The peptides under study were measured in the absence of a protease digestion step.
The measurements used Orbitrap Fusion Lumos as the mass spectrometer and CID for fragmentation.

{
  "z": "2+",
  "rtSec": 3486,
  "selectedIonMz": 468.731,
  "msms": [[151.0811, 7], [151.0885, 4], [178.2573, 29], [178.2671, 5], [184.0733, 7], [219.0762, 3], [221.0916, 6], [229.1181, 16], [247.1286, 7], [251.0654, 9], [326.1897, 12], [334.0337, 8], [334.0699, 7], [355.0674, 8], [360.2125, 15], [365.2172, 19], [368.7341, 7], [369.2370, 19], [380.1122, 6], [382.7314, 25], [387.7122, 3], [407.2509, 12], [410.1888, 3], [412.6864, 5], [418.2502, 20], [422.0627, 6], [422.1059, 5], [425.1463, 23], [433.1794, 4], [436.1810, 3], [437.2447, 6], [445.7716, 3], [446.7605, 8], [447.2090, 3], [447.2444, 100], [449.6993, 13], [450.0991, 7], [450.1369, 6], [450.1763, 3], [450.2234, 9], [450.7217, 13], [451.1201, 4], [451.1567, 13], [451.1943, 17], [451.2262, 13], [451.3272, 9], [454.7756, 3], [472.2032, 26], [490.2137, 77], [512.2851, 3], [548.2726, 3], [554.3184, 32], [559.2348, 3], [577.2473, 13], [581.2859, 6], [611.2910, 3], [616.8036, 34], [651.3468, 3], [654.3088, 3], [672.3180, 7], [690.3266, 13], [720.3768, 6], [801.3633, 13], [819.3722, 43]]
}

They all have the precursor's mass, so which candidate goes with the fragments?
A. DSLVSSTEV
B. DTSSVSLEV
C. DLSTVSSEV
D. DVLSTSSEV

Answer: B, DTSSVSLEV.

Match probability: 99%
Ions assigned: [(229.1181, "y2-H2O"), (247.1286, "y2"), (360.2125, "y3"), (447.2444, "y4"), (472.2032, "b5-H2O"), (490.2137, "b5"), (559.2348, "b6-H2O"), (577.2473, "b6"), (672.3180, "b7-H2O"), (690.3266, "b7"), (720.3768, "y7"), (801.3633, "b8-H2O"), (819.3722, "b8")]